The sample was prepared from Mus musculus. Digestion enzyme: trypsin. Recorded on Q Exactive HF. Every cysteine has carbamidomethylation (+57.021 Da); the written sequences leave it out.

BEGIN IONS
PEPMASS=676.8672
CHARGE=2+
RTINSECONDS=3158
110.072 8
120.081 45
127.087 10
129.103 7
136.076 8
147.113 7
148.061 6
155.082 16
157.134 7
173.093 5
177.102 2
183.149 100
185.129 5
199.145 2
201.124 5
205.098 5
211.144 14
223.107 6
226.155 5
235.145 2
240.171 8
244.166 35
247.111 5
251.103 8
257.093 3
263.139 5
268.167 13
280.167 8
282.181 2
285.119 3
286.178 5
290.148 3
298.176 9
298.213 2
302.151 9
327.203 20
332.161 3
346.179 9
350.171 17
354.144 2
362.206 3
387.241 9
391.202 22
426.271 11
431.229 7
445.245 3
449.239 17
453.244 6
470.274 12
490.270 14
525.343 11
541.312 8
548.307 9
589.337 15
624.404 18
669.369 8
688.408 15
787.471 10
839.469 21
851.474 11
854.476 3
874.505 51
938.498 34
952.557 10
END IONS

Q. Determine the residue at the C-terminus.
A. The residue is lysine (K).

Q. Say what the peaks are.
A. 147.113 y1, 244.166 y2, 391.202 y3, 490.270 y4, 589.337 y5, 688.408 y6, 851.474 y7, 938.498 y8, 205.098 b2, 302.151 b3, 129.103 y1-H2O, 226.155 y2-H2O, 327.203 y3-CH4SO, 426.271 y4-CH4SO, 525.343 y5-CH4SO, 787.471 y7-CH4SO, 874.505 y8-CH4SO, 177.102 a2, 268.167 GPI internal, 280.167 PIS-H2O internal, 298.176 PIS internal, 298.213 VVV internal, 332.161 SYV-H2O internal, 346.179 VVM(ox) internal, 350.171 SYV internal, 362.206 YVV internal, 449.239 SYVV internal, 120.081 imm. F, 136.076 imm. Y

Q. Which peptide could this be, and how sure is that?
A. FGPISYVVVM(ox)PK
Match confidence: secure